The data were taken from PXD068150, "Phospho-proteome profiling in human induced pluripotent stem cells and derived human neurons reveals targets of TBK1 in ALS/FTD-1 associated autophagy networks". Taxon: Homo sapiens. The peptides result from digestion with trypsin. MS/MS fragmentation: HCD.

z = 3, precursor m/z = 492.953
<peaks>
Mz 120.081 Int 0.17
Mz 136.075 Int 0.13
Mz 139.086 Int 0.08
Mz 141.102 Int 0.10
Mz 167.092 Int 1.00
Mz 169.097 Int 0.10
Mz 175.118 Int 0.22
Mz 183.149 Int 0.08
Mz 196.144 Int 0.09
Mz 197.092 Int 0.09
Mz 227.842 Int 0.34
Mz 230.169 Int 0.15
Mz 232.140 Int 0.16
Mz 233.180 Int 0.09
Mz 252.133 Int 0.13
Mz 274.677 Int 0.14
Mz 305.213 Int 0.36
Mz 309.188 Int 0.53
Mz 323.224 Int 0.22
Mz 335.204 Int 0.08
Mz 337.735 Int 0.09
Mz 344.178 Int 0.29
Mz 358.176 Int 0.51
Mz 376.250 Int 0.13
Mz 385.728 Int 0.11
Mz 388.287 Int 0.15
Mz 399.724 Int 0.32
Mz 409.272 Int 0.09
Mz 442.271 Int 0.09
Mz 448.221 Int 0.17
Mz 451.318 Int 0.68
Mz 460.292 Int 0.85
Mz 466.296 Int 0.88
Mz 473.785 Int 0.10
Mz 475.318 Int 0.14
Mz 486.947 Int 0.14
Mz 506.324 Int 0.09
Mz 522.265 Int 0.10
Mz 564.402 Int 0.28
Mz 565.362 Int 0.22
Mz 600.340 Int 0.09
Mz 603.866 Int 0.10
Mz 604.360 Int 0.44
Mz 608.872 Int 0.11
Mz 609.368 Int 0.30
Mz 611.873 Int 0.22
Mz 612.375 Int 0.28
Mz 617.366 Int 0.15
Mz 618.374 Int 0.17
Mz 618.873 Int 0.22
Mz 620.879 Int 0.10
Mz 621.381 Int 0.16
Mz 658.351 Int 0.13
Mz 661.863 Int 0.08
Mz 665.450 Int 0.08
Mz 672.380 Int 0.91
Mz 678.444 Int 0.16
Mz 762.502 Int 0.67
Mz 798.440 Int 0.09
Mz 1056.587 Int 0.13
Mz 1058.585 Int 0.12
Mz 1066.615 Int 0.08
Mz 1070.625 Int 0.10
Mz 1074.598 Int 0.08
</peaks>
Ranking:
  (+304.21)-SRS(+79.97)PTIK(+304.21) - very high
Modified residues: a TMTpro tag on the N-terminus, phosphorylation on S3 and a TMTpro tag on K7; Chemical formula: C49[13C]14H112N13[15N]4O20P; Monoisotopic mass: 1475.8358 Da; Matched intensity: 31%; Protein match: Arginine/serine-rich protein PNISR (PNISR, Q8TF01); Position in protein: 561-567; Taxon: Homo sapiens
Peak identities:
<peaks>
Mz 120.081 Int 0.17 <unassigned>
Mz 136.075 Int 0.13 <unassigned>
Mz 139.086 Int 0.08 <unassigned>
Mz 141.102 Int 0.10 <unassigned>
Mz 167.092 Int 1.00 <unassigned>
Mz 169.097 Int 0.10 <unassigned>
Mz 175.118 Int 0.22 <unassigned>
Mz 183.149 Int 0.08 <unassigned>
Mz 196.144 Int 0.09 <unassigned>
Mz 197.092 Int 0.09 <unassigned>
Mz 227.842 Int 0.34 <unassigned>
Mz 230.169 Int 0.15 <unassigned>
Mz 232.140 Int 0.16 <unassigned>
Mz 233.180 Int 0.09 <unassigned>
Mz 252.133 Int 0.13 <unassigned>
Mz 274.677 Int 0.14 <b2²⁺>
Mz 305.213 Int 0.36 <cleaved tag>
Mz 309.188 Int 0.53 <b3-H3PO4²⁺>
Mz 323.224 Int 0.22 <unassigned>
Mz 335.204 Int 0.08 <unassigned>
Mz 337.735 Int 0.09 <unassigned>
Mz 344.178 Int 0.29 <unassigned>
Mz 358.176 Int 0.51 <b3²⁺>
Mz 376.250 Int 0.13 <unassigned>
Mz 385.728 Int 0.11 <unassigned>
Mz 388.287 Int 0.15 <unassigned>
Mz 399.724 Int 0.32 <unassigned>
Mz 409.272 Int 0.09 <unassigned>
Mz 442.271 Int 0.09 <unassigned>
Mz 448.221 Int 0.17 <b5-H2O²⁺>
Mz 451.318 Int 0.68 <y1>
Mz 460.292 Int 0.85 <precursor-H3PO4³⁺>
Mz 466.296 Int 0.88 <unassigned>
Mz 473.785 Int 0.10 <unassigned>
Mz 475.318 Int 0.14 <unassigned>
Mz 486.947 Int 0.14 <precursor-H2O³⁺>
Mz 506.324 Int 0.09 <unassigned>
Mz 522.265 Int 0.10 <unassigned>
Mz 564.402 Int 0.28 <y2>
Mz 565.362 Int 0.22 <unassigned>
Mz 600.340 Int 0.09 <unassigned>
Mz 603.866 Int 0.10 <unassigned>
Mz 604.360 Int 0.44 <unassigned>
Mz 608.872 Int 0.11 <unassigned>
Mz 609.368 Int 0.30 <unassigned>
Mz 611.873 Int 0.22 <unassigned>
Mz 612.375 Int 0.28 <unassigned>
Mz 617.366 Int 0.15 <b3-H3PO4>
Mz 618.374 Int 0.17 <unassigned>
Mz 618.873 Int 0.22 <unassigned>
Mz 620.879 Int 0.10 <unassigned>
Mz 621.381 Int 0.16 <unassigned>
Mz 658.351 Int 0.13 <unassigned>
Mz 661.863 Int 0.08 <unassigned>
Mz 665.450 Int 0.08 <y3>
Mz 672.380 Int 0.91 <unassigned>
Mz 678.444 Int 0.16 <unassigned>
Mz 762.502 Int 0.67 <y4>
Mz 798.440 Int 0.09 <unassigned>
Mz 1056.587 Int 0.13 <unassigned>
Mz 1058.585 Int 0.12 <unassigned>
Mz 1066.615 Int 0.08 <unassigned>
Mz 1070.625 Int 0.10 <unassigned>
Mz 1074.598 Int 0.08 <unassigned>
</peaks>